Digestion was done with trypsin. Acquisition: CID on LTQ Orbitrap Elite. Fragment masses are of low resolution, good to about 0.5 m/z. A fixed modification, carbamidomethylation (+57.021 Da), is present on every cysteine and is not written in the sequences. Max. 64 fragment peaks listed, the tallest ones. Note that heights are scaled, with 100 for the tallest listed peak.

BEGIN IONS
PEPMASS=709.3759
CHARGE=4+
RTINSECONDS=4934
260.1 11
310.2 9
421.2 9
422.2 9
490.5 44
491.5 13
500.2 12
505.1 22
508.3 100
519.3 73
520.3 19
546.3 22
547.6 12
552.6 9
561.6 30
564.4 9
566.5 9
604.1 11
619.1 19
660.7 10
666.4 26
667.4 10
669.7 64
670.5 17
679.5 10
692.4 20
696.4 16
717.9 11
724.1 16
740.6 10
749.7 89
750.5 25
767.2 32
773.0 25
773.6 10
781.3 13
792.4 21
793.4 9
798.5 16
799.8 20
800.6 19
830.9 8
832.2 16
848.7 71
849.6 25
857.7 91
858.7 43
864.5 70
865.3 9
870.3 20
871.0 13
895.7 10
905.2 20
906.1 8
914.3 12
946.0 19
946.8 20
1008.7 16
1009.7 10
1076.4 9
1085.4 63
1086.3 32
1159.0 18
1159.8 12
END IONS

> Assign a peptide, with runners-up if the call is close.
LLDTPIKNLLDTPVKTQYDFPSCR (99%)

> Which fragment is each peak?
260.1	y4++
500.2	y12+++
505.1	b9++
519.3	y4
520.3	y4 M+1
561.6	b10++
619.1	b11++
666.4	y5
667.4	y5 M+1
669.7	b12++
717.9	b13++
749.7	y12++
773.0	b20+++
781.3	y6
857.7	y14++
870.3	y22+++
895.7	b8
914.3	y15++
946.0	b17++
1008.7	b9
1009.7	b9 M+1
1085.4	b19++
1159.0	b20++

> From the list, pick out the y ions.
y4, y5, y6, y12, y14, y15 and y22.

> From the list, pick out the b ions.
b8, b9, b10, b11, b12, b13, b17, b19 and b20.